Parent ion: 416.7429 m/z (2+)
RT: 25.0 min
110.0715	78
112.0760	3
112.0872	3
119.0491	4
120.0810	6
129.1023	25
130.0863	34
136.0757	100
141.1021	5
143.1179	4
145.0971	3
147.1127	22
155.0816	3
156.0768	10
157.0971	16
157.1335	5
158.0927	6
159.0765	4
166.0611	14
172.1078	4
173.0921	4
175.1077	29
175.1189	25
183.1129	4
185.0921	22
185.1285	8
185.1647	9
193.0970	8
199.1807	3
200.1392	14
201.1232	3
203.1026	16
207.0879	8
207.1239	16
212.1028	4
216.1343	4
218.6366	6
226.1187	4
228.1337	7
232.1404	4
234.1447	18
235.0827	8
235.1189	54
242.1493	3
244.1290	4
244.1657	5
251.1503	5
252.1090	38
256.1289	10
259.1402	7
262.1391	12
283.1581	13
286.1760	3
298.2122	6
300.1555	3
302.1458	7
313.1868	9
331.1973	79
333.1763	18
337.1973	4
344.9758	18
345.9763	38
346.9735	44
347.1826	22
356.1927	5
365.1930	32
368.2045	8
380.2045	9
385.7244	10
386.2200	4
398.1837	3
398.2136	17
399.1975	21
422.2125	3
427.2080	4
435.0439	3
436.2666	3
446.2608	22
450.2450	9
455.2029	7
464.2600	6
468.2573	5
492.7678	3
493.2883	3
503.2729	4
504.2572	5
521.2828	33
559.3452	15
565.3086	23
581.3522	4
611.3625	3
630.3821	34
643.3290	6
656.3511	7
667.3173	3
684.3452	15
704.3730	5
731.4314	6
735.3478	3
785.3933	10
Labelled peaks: 147.1127 y1 | 262.1391 y2 | 333.1763 y3 | 446.2608 y4 | 559.3452 y5 | 630.3821 y6 | 731.4314 y7 | 203.1026 b2 | 129.1023 y1-H2O | 130.0863 y1-NH3 | 244.1290 y2-H2O | 185.0921 b2-H2O | 256.1289 b3-H2O | 175.1077 a2
Proposed sequence: TTAILADK
Chance of being right: 0.99
Mods: none; Calculated mass: 831.4702 Da; Error: +1.3 ppm; Matched intensity: 20%; Bonds covered: 7 of 7; Source protein: Mitochondrial/chloroplast ribosomal protein L17 (A0A0F7STC5); Organism: Phaffia rhodozyma; Stretches of unproven order: none
Apparently also in the isolation window: HNLVGYPHPSK, 3+, precursor 416.89. Ions: 234.1447 y2 | 252.1090 b2 | 331.1973 y3 | 365.1930 b3 | 464.2600 b4 | 468.2573 y4 | 521.2828 b5 | 565.3086 y5 | 684.3452 b6 | 785.3933 y7

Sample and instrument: Sampled organism(s): Phaffia rhodozyma. The sample: strain: CBS 6938; genotype: wild type; material: cells; time: 12 h culture; extract: K-ε-GG ubiquitin remnant peptide enrichment. The protease used was trypsin. Which instrument and fragmentation? Q Exactive HF-X and HCD.